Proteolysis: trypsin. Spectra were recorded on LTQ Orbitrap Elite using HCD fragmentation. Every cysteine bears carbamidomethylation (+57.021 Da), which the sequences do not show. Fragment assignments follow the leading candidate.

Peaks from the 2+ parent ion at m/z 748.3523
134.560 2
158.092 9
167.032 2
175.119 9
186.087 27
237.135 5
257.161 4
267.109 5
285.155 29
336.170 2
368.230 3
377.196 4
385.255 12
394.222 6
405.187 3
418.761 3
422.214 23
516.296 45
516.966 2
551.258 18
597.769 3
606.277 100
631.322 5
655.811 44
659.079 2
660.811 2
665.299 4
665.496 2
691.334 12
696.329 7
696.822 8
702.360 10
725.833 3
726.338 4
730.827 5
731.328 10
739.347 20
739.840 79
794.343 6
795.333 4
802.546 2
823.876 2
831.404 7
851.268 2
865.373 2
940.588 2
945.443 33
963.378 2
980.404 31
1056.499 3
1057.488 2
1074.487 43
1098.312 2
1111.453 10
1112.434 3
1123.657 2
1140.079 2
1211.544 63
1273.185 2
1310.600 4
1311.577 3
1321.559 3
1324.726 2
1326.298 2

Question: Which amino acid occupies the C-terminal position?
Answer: The residue is arginine (R).

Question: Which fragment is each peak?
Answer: 175.119 -> y1 +R, 385.255 -> y3 +PL, 516.296 -> y4 +M, 631.322 -> y5 +D, 702.360 -> y6 +A, 831.404 -> y7 +E, 945.443 -> y8 +N, 1074.487 -> y9 +E, 1211.544 -> y10 +H, 606.277 -> y10++, 655.811 -> y11++ +V, 691.334 -> y12++ +A, 186.087 -> b2 +NA, 285.155 -> b3 +V, 422.214 -> b4 +H, 551.258 -> b5 +E, 665.299 -> b6 +N, 794.343 -> b7 +E, 865.373 -> b8 +A, 980.404 -> b9 +D, 1111.453 -> b10 +M, 368.230 -> y3-NH3, 597.769 -> y10-NH3++, 405.187 -> b4-NH3, 963.378 -> b9-NH3, 158.092 -> a2, 257.161 -> a3, 394.222 -> a4, 739.347 -> prec-H2O++, 739.840 -> prec-NH3++, 237.135 -> internal-VH, 267.109 -> internal-HE

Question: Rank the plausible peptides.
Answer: NAVHENEADMPLR
Reliability: 99%

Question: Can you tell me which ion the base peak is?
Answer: What appears at m/z 606.277 is y10++, namely the last 10 residues (HENEADMPLR), charge 2+.